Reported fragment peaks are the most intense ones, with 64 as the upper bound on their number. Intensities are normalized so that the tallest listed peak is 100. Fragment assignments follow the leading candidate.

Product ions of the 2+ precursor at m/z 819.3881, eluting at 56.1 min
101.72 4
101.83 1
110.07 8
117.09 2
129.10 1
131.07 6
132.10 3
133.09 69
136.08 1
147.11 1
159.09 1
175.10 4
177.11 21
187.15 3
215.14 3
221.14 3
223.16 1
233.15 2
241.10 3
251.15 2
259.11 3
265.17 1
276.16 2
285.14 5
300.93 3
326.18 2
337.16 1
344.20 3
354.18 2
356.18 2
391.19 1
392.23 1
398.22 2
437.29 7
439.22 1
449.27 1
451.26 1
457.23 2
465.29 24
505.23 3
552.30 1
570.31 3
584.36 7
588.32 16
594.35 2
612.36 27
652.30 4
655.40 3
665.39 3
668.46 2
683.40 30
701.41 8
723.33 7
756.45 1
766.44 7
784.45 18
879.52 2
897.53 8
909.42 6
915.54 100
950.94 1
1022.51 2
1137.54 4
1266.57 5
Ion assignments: 129.10: y1-18, 147.11: y1, 159.09: W immonium, 241.10: b4-18, 259.11: b4, 276.16: y2, 354.18: b5-18, 391.19: y3, 505.23: y4, 652.30: y5, 723.33: y6, 909.42: y7, 1022.51: y8, 1137.54: y9, 1266.57: y10
Peptide: GGGSIEDLWAFNDEK (good)
Modified residues: none
Formula: C72H104N18O26
Theoretical neutral mass: 1636.7369 Da
Precursor error: +15.1 ppm
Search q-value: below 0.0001
Precursor neutral mass: 1636.762 Da

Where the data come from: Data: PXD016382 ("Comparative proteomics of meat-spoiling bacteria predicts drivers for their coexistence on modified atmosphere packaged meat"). The sample: material: bacterial cells; medium: meat simulation medium; time: exponential growth phase. The protein sample was treated with trypsin for digestion. Spectra were acquired by HCD fragmentation; the instrument was Q Exactive HF-X.